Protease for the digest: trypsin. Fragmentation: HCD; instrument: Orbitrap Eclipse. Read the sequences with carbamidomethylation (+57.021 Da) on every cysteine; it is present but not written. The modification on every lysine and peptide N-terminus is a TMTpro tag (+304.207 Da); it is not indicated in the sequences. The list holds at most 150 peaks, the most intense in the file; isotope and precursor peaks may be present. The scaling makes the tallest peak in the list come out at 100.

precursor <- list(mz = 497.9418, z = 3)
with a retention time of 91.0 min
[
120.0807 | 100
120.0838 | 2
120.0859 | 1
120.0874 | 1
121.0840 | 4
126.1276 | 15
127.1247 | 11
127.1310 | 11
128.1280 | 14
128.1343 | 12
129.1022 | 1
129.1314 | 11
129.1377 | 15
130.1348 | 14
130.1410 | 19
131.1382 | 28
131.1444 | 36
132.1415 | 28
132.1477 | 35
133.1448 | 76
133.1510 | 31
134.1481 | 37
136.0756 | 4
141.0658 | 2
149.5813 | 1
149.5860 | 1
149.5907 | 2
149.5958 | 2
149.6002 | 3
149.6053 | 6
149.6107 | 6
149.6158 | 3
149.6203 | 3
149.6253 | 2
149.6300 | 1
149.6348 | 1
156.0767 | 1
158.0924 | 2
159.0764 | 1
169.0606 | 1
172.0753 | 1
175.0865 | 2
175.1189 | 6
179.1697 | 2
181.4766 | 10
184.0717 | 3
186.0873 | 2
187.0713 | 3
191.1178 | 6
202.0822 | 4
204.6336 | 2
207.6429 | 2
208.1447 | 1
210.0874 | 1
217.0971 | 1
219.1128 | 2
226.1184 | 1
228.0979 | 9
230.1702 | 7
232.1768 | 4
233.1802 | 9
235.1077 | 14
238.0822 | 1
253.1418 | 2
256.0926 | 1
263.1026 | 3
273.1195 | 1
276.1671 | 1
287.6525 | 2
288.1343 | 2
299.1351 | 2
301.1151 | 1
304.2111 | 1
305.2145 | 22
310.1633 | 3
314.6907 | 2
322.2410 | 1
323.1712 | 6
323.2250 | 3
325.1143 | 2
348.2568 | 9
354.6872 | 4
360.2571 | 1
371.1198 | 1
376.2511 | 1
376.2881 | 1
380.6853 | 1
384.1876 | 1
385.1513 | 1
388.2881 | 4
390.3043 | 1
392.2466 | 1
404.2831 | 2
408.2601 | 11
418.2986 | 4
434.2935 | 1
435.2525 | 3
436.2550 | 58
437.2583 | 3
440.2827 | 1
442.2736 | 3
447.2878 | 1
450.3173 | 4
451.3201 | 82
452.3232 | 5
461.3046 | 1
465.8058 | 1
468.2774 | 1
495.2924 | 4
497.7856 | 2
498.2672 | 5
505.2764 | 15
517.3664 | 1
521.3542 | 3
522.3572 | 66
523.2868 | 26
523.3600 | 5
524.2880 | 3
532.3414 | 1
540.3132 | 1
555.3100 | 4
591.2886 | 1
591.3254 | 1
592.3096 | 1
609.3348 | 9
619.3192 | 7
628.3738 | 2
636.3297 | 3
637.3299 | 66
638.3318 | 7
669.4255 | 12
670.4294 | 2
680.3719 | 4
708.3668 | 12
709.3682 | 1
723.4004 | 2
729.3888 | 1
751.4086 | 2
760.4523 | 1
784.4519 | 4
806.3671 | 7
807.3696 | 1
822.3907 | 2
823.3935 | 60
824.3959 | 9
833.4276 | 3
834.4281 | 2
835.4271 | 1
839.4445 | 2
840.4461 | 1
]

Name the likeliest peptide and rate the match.
MSNADFAK (0.99)

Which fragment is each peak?
imm. F 120.08
reporter 126.13
reporter 127.12
reporter 127.13
reporter 128.13
reporter 128.13
reporter 129.13
reporter 129.14
reporter 130.13
reporter 130.14
reporter 131.14
reporter 131.14
reporter 132.14
reporter 132.15
reporter 133.14
reporter 133.15
reporter 134.15
NA-CO internal 158.09
AD-CO internal 159.08
SN-H2O internal 184.07
NA internal 186.09
AD internal 187.07
FA-CO internal 191.12
SN internal 202.08
FA internal 219.11
DF-CO internal 235.11
DF internal 263.10
SNA internal 273.12
NAD internal 301.12
tag ion 305.21
a1 408.26
y1-NH3 434.29
b1 436.26
b1 13C 437.26
y1 451.32
y1 13C 452.32
a2 495.29
b2-H2O 505.28
y2 522.36
b2 523.29
y2 13C 523.36
b2 13C 524.29
a3 609.33
b3-H2O 619.32
b3 637.33
b3 13C 638.33
y3 669.43
y3 13C 670.43
a4 680.37
b4 708.37
b4 13C 709.37
y4 784.45
b5-NH3 806.37
b5-NH3 13C 807.37
b5 823.39
b5 13C 824.40

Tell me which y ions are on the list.
y1, y2, y3 and y4.

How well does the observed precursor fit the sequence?
The theoretical value, m/z 497.9422, yields a relative error of -0.9 ppm.

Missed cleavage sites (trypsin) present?
The peptide contains none.

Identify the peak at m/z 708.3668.
m/z 708.3668 represents b4, namely the first 4 residues (MSNA), charge 1+.